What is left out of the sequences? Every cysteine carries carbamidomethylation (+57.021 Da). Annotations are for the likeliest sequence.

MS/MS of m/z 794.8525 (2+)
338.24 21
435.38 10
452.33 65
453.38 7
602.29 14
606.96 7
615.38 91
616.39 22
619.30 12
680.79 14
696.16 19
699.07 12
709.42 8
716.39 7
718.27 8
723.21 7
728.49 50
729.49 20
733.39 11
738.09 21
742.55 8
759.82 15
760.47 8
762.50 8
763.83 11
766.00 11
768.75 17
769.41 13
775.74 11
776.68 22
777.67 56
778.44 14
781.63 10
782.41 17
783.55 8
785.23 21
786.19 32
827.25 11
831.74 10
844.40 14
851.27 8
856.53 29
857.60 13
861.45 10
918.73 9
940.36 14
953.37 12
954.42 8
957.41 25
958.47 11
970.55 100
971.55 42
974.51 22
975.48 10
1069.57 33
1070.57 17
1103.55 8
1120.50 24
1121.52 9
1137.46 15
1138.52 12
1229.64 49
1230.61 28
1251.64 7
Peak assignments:
- y2, 338.24
- y3, 452.33
- y4, 615.38
- y5, 728.49
- y6, 856.53
- y7, 970.55
- y8, 1069.57
- y9, 1229.64
- y11²⁺, 709.42
- y12²⁺, 738.09
- b6, 619.30
- b7, 733.39
- b8, 861.45
- b9, 974.51
- b10, 1137.46
- b11, 1251.64
- b6-NH3, 602.29
- b7-NH3, 716.39
- b8-NH3, 844.40
- b9-NH3, 957.41
- b10-NH3, 1120.50
- prec-H2O²⁺, 786.19
- y3 13C, 453.38
- y4 13C, 616.39
- y5 13C, 729.49
- y6 13C, 857.60
- b9-NH3 13C, 958.47
- y7 13C, 971.55
- b9 13C, 975.48
- y8 13C, 1070.57
- b10-NH3 13C, 1121.52
- b10 13C, 1138.52
- y9 13C, 1230.61
Proposed sequence: NGGMCVNQLYNYR
Certainty: confident, 99%
Alternatives: n/a
Modifications: only the fixed ones; Formula: C66H101N21O21S2; Theoretical neutral mass: 1587.6922 Da; Precursor mass error: -1.1 ppm; Share of listed intensity explained: 68%; Measured neutral mass: 1587.690 Da; Residues whose order the peaks leave open: G3-M4, Y12-R13

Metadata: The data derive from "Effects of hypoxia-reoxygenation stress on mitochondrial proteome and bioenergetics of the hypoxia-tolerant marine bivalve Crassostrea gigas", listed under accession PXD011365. Source species: Magallana gigas. The sample: material: gill mitochondria; extract: phosphoprotein-enriched mitochondrial proteins. enzyme=trypsin. Fragment tolerance: 0.5 m/z.